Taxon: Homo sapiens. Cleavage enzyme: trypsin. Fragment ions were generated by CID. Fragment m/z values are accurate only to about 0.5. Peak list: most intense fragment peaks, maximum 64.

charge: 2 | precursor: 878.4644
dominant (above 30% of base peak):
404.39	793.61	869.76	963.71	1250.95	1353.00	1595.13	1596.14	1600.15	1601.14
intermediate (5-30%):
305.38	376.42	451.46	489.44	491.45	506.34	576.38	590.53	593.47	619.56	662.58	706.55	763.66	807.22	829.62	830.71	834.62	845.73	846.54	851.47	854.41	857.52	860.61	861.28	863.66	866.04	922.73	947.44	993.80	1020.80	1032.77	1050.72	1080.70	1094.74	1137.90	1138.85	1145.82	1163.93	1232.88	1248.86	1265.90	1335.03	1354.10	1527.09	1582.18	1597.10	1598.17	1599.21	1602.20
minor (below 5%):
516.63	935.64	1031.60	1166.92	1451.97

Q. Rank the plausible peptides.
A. {"[+304.2071]-VSQGSAESLSPSFR": "99%"}

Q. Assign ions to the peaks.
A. 305.38 = y2-NH3, 376.42 = a1, 404.39 = b1, 489.44 = y4-NH3, 491.45 = b2, 506.34 = y4, 576.38 = y5-NH3, 593.47 = y5, 619.56 = b3, 706.55 = y6, 763.66 = b5, 793.61 = y7, 834.62 = b6, 869.76 = precursor-H2O++, 922.73 = y8, 935.64 = a7, 963.71 = b7, 993.80 = y9, 1032.77 = b8-H2O, 1050.72 = b8, 1080.70 = y10, 1137.90 = y11, 1138.85 = y11 13C, 1145.82 = b9-H2O, 1163.93 = b9, 1232.88 = b10-H2O, 1248.86 = y12-NH3, 1250.95 = b10, 1265.90 = y12, 1353.00 = y13, 1354.10 = y13 13C, 1582.18 = b13

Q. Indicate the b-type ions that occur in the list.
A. b1, b2, b3, b5, b6, b7, b8, b9, b10 and b13.

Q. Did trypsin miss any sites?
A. Missed cleavages: none.

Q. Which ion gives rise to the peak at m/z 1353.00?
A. The signal at m/z 1353.00 is annotated y13: the last 13 residues (SQGSAESLSPSFR), charge 1+.